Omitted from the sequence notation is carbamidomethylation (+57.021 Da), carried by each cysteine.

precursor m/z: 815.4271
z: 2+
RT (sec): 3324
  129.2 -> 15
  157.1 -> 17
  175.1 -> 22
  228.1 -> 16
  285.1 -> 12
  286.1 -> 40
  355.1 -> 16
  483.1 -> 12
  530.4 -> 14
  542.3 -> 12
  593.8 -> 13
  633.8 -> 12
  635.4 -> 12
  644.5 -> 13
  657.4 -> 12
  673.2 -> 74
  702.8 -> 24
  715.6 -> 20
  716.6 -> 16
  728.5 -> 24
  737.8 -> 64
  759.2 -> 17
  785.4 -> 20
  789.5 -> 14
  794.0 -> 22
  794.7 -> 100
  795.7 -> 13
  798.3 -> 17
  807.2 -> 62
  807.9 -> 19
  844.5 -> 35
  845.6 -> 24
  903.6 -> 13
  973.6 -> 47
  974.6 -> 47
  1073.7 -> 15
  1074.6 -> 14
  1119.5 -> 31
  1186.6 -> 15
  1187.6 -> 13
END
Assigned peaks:
129.2,a1
157.1,b1
175.1,y1
286.1,b2
530.4,y4
593.8,y10 2+
635.4,y11-H2O 2+
644.5,y11 2+
657.4,b6
673.2,y12 2+
715.6,y6
728.5,b13 2+ or y13-H2O 2+
737.8,y13 2+
807.2,precursor-NH3 2+
844.5,y7
845.6,y7 M+1
973.6,y8
1186.6,y10
1187.6,y10 M+1
Proposed peptide: [+43.0058]-LEGTNVEEGKEIIR (medium)

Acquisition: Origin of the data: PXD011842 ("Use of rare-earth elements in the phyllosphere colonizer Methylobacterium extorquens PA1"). organism=Methylorubrum extorquens PA1. Recorded for this sample: strain: PA1; material: bacterial cells; setting: in planta (Arabidopsis thaliana phyllosphere). Proteolysis was carried out with trypsin. Instrument: Orbitrap Fusion (fragmentation by HCD). Fragment tolerance: 0.5 m/z.